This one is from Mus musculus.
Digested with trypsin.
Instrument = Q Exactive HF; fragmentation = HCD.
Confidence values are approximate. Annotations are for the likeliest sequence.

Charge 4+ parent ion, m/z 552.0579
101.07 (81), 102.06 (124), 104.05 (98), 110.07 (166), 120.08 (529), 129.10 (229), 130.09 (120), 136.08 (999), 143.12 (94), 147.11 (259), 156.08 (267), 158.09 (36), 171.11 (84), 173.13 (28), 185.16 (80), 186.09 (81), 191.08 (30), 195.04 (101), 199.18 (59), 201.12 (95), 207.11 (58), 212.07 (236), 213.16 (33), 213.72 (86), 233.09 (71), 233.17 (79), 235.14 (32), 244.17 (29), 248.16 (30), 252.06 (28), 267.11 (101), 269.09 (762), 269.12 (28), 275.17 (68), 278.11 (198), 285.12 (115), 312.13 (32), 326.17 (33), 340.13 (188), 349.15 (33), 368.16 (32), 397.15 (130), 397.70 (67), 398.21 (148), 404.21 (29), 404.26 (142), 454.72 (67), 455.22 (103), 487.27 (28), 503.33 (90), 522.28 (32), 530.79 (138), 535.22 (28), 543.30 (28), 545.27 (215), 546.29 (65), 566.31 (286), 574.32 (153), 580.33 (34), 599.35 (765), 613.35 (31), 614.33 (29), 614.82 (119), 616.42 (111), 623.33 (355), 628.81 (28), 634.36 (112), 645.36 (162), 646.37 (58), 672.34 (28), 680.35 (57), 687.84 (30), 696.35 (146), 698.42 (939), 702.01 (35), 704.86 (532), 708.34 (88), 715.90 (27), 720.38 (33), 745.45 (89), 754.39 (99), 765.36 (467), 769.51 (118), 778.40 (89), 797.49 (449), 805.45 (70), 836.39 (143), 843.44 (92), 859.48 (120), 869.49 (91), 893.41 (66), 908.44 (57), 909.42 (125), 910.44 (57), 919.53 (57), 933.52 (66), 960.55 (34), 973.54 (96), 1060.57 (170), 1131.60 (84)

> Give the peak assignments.
y1 = 147.11 | y2 = 248.16 | y3 = 404.26 | y4 = 503.33 | y5 = 616.42 | y6 = 745.45 | y8 = 973.54 | y8(2+) = 487.27 | y9 = 1060.57 | y9(2+) = 530.79 | y10 = 1131.60 | y10(2+) = 566.31 | y11(2+) = 623.33 | y12(2+) = 704.86 | y13(2+) = 754.39 | b5 = 599.35 | b6 = 698.42 | b7 = 797.49 | b8 = 960.55 | y1-H2O = 129.10 | y1-NH3 = 130.09 | y9-NH3(2+) = 522.28 | y11-H2O(2+) = 614.33 | y11-NH3(2+) = 614.82 | y12-NH3(2+) = 696.35 | b15-NH3(2+) = 843.44 | int. NA-CO = 158.09 | int. LV-CO = 185.16 | int. NA = 186.09 | int. LV = 213.16 | int. YN = 278.11 | int. YNA = 349.15 | imm. E = 102.06 | imm. Y = 136.08

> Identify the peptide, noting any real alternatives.
- TRIIDVVYNASNNELVRTK | 99%

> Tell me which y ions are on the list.
y1, y2, y3, y4, y5, y6, y8, y9, y10, y11, y12 and y13.